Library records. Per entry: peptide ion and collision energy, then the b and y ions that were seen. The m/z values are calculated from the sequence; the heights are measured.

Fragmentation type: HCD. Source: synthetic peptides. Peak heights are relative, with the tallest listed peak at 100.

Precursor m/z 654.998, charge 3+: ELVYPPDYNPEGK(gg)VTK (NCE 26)
243.13	12	b2
248.16	2	y2
342.20	7	b3
436.75	8	y7++
505.27	2	b4
646.39	3	y5
681.34	7	y11++
729.86	100	y12++
775.43	1	y6
811.40	15	y13++
872.48	9	y7
977.46	1	b8
1361.67	3	y11

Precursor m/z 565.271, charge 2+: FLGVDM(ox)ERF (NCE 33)
166.09	5	y1
261.16	23	b2
318.18	15	b3
322.19	4	y2
406.68	2	y6++
435.19	1	y7++
451.23	3	y3
491.74	5	y8++
598.27	10	y4
713.29	28	y5
812.36	8	y6
869.38	100	y7
982.47	9	y8

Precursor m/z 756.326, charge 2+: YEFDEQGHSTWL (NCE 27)
132.10	7	y1
293.11	100	b2
318.18	30	y2
440.18	10	b3
555.21	8	b4
597.74	5	b10++
610.27	10	y10++
643.32	7	y5
684.25	5	b5
690.78	7	b11++
700.34	16	y6
828.40	10	y7
957.44	13	y8
1006.39	7	b8
1072.47	31	y9
1093.42	8	b9
1194.47	36	b10
1219.54	76	y10
1348.58	10	y11
1380.55	5	b11

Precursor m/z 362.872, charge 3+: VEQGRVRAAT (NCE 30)
120.07	4	y1
229.12	2	b2
365.72	3	y7++
418.24	2	y4
429.75	39	y8++
494.27	100	y9++
517.31	2	y5

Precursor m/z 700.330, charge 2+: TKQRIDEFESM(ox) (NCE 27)
166.05	51	y1
230.15	9	b2
253.09	91	y2
358.21	2	b3
382.13	8	y3
436.24	2	b7++
509.77	6	b8++
514.31	5	b4
529.20	11	y4
574.29	27	b9++
617.81	33	b10++
627.39	9	b5
649.81	6	y10++
658.24	5	y5
742.42	27	b6
773.27	2	y6
871.46	27	b7
1018.53	39	b8
1042.45	6	y8
1147.57	100	b9
1170.51	21	y9
1234.61	28	b10

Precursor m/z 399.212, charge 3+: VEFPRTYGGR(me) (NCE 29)
189.13	5	y1
229.12	13	b2
303.18	2	y3
362.20	2	y6++
410.72	33	y7++
466.24	2	y4
475.74	11	b8++
484.26	100	y8++
548.78	71	y9++
567.29	7	y5

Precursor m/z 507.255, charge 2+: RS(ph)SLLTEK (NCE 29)
147.11	100	y1
276.16	37	y2
324.11	16	b2
377.20	48	y3
490.29	13	y4
524.22	31	b4
637.31	56	b5
690.40	10	y6
738.35	12	b6
867.40	43	b7

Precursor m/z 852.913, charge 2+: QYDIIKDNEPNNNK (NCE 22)
261.16	23	y2
292.13	19	b2
407.16	26	b3
520.24	42	b4
586.29	100	y5
633.32	34	b5
707.35	37	y12++
715.34	19	y6
779.86	22	b13++
829.38	38	y7
876.45	24	b7
944.41	72	y8
1072.50	78	y9
1119.53	62	b9
1185.59	49	y10
1298.67	17	y11
1413.70	17	y12

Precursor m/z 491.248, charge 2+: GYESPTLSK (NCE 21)
147.11	2	y1
221.09	49	b2
234.14	6	y2
273.17	2	y5++
347.23	2	y3
350.13	12	b3
381.21	3	y7++
437.17	6	b4
448.28	1	y4
462.74	5	y8++
545.33	24	y5
632.36	61	y6
748.35	2	b7
761.40	100	y7

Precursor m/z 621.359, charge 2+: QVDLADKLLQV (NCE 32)
118.09	19	y1
228.13	100	b2
246.14	39	y2
343.16	24	b3
359.23	10	y3
456.25	7	b4
562.82	6	b10++
600.41	14	y5
642.31	7	b6
715.43	33	y6
786.47	45	y7
883.49	17	b8
899.56	13	y8
996.57	26	b9
1014.58	57	y9